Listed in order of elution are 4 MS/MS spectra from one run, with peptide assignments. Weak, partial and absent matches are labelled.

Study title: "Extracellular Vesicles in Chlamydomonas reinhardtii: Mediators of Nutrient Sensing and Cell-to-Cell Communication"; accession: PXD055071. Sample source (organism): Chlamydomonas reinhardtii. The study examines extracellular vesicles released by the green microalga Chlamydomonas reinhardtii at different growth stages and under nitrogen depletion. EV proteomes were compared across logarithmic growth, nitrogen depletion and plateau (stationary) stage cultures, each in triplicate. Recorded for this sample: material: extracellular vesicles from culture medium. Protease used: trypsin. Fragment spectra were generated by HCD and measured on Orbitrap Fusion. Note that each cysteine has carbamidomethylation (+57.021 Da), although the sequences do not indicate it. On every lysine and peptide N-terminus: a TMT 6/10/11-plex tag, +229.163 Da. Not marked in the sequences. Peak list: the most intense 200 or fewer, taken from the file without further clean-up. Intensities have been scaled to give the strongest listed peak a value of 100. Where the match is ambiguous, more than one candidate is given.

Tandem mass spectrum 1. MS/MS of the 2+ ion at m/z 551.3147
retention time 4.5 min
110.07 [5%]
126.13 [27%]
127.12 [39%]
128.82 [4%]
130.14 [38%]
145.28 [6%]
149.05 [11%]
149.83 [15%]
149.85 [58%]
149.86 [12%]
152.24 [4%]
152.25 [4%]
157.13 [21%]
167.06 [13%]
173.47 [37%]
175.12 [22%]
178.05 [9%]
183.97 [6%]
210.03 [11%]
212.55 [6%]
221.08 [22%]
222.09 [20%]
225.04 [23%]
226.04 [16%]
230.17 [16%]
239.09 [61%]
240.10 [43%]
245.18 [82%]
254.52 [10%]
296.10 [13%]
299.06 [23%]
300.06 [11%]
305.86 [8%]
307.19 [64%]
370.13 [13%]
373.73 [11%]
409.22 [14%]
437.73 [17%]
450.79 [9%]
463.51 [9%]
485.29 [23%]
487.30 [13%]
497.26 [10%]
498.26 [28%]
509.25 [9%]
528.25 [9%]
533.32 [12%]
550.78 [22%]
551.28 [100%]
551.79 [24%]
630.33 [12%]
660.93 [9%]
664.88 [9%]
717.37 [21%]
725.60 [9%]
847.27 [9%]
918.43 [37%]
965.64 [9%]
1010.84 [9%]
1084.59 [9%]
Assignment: unidentified
Neutral mass: 1100.615 Da

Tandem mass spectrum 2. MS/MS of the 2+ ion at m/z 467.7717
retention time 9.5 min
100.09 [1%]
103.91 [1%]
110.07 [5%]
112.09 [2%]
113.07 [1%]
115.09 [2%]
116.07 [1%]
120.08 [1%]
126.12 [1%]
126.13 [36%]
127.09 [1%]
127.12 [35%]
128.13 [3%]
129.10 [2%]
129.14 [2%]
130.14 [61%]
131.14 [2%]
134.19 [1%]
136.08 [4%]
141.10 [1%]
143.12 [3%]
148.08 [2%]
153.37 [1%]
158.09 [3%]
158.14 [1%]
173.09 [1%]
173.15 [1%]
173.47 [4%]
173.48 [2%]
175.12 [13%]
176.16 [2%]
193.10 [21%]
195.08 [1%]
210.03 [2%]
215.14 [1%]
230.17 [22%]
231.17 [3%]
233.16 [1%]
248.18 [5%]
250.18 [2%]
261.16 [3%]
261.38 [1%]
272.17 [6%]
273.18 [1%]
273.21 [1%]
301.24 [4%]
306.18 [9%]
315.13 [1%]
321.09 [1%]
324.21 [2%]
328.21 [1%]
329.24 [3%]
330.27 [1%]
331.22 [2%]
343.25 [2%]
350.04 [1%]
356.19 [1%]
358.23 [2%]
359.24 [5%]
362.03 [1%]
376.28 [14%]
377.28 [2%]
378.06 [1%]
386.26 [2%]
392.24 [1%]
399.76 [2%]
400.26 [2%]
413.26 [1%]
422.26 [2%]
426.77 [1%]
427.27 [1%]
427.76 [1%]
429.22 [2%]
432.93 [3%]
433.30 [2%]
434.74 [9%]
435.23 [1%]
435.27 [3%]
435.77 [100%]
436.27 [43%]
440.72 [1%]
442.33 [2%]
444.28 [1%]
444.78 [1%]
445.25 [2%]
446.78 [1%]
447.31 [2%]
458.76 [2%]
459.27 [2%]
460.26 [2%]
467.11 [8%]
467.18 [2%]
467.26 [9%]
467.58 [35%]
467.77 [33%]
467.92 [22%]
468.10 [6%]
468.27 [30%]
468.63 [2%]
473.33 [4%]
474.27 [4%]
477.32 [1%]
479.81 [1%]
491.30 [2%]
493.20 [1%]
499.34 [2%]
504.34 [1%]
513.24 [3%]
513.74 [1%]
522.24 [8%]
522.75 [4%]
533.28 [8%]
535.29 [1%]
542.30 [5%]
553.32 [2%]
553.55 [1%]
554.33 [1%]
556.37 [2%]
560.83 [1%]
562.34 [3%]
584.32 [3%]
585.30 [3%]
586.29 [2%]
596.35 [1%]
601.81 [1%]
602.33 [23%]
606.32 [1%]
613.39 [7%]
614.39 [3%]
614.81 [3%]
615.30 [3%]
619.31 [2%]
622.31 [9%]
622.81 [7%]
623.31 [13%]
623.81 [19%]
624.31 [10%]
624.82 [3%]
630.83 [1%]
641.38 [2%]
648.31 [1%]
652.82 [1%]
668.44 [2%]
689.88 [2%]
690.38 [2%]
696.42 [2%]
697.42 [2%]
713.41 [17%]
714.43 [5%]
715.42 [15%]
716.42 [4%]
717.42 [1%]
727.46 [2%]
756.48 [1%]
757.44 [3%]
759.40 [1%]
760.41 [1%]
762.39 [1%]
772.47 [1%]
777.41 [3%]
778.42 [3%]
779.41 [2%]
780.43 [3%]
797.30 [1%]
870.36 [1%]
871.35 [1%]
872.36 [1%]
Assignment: VLGGGM[Oxidation]R 75%; else something unlisted 25%
Neutral mass: 933.529 Da
Identified fragments: {"112.09": "R-NH3 immonium", "126.12": "reporter ion", "126.13": "reporter ion", "127.12": "reporter ion", "128.13": "reporter ion", "129.14": "reporter ion", "130.14": "reporter ion", "131.14": "reporter ion", "158.09": "y(1)-NH3", "175.12": "y(1)", "230.17": "tag ion", "231.17": "tag ion isotope", "301.24": "a(1)", "329.24": "b(1)", "429.22": "y(5)-CH4SO", "435.77": "precursor-CH4SO^2+", "436.27": "precursor-CH4SO^2+ isotope", "442.33": "b(2)", "458.76": "precursor-H2O^2+", "467.77": "precursor^2+", "499.34": "b(3)", "542.30": "y(6)-CH4SO", "556.37": "b(4)", "606.32": "y(6)", "613.39": "b(5)", "760.41": "b(6)"}

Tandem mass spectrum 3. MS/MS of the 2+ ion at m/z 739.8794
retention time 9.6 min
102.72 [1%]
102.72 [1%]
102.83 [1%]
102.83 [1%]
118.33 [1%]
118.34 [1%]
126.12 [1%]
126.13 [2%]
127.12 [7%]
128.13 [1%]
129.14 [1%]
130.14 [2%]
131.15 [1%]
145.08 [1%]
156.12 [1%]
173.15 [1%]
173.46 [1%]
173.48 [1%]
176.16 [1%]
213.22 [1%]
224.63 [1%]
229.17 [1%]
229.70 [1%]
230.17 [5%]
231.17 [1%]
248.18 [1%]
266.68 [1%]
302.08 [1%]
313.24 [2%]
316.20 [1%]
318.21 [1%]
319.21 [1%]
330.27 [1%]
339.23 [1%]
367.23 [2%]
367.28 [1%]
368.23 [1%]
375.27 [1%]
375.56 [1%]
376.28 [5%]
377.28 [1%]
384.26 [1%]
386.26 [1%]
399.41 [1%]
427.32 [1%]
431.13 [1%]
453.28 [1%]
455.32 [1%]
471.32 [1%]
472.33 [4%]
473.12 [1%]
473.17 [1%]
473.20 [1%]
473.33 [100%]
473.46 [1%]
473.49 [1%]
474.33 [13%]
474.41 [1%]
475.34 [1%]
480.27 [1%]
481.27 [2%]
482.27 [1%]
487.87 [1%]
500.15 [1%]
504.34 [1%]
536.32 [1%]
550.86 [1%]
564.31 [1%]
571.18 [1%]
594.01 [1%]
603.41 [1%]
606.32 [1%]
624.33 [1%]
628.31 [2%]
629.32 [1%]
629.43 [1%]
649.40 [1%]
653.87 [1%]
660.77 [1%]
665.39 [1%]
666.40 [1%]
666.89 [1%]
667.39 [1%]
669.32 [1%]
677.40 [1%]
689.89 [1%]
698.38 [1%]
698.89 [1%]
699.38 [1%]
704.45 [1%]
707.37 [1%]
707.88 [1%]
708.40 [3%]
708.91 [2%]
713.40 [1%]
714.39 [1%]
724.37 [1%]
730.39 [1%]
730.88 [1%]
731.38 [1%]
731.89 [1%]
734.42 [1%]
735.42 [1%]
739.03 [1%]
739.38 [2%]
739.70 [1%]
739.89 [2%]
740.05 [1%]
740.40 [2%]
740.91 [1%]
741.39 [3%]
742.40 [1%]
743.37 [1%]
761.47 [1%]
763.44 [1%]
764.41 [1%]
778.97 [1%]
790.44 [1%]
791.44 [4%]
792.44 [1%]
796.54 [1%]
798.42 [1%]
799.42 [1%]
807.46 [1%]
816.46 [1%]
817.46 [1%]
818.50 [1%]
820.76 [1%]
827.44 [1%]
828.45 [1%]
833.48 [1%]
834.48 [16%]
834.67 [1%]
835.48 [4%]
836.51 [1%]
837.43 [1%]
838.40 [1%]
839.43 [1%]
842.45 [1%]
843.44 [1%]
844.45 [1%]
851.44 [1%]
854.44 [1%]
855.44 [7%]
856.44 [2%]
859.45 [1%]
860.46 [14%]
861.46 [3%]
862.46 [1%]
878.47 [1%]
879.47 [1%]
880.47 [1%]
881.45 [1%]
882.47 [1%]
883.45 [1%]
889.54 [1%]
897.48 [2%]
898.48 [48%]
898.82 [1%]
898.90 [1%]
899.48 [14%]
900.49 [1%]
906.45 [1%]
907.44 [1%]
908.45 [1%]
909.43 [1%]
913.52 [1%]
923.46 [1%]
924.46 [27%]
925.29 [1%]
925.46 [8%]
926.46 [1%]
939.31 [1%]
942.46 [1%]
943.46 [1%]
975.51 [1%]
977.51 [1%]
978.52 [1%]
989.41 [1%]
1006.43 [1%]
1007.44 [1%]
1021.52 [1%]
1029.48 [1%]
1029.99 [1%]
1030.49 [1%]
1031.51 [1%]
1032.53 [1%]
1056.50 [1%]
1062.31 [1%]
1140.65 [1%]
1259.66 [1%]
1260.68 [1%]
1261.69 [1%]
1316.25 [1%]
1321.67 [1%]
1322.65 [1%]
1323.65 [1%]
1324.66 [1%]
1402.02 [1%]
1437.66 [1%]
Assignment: no peptide assigned
Neutral mass: 1477.744 Da

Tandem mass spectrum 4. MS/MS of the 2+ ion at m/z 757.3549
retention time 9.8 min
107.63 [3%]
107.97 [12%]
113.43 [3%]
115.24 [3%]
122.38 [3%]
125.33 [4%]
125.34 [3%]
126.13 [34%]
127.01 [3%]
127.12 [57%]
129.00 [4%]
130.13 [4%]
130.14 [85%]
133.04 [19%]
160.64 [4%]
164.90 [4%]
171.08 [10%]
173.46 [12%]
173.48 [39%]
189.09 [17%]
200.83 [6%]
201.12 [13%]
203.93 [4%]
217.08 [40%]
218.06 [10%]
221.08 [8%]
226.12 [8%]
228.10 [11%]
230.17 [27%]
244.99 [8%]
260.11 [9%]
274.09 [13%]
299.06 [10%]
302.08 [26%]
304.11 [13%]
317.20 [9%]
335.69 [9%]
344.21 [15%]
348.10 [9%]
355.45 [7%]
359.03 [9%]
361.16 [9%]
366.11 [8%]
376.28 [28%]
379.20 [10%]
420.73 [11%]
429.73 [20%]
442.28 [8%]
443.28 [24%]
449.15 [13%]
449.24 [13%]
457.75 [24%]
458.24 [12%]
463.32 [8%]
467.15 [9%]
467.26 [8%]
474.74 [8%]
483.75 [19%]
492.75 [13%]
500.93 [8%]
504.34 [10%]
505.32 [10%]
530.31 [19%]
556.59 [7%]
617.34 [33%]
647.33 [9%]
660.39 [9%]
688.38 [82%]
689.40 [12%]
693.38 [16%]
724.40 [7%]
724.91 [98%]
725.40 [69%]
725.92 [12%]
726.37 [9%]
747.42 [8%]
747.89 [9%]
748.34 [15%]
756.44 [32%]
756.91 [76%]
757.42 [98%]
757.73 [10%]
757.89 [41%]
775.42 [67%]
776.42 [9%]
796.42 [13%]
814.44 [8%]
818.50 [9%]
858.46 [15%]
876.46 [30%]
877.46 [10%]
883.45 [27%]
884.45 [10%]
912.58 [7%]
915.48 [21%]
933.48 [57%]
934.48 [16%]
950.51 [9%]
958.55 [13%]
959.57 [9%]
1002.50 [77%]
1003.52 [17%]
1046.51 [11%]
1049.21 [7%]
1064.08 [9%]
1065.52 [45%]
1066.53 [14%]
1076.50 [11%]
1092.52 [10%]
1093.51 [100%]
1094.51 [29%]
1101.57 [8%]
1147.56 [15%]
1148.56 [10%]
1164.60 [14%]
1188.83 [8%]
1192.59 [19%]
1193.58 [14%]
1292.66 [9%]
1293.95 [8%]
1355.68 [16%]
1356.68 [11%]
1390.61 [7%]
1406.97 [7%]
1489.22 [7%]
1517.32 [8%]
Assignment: NVSSASTGCVTDS 99%
Chemical formula: C56[13C]4H101N16[15N]O26S; Calculated mass: 1512.6929 Da; Neutral mass: 1512.695 Da
Identified fragments: {"126.13": "reporter ion", "127.12": "reporter ion", "130.13": "reporter ion", "130.14": "reporter ion", "133.04": "C(cam) immonium", "221.08": "y(2)", "230.17": "tag ion", "304.11": "y(3)-H2O", "344.21": "b(1)", "361.16": "int(CVT)", "443.28": "b(2)", "530.31": "b(3)", "617.34": "b(4)", "688.38": "b(5)", "747.42": "a(6)", "748.34": "precursor-H2O^2+", "775.42": "b(6)", "776.42": "b(6) isotope", "858.46": "b(7)-H2O", "876.46": "b(7)", "877.46": "b(7) isotope", "915.48": "b(8)-H2O", "933.48": "b(8)", "934.48": "b(8) isotope", "1065.52": "a(9)", "1076.50": "b(9)-NH3", "1093.51": "b(9)", "1094.51": "b(9) isotope", "1164.60": "a(10)", "1192.59": "b(10)"}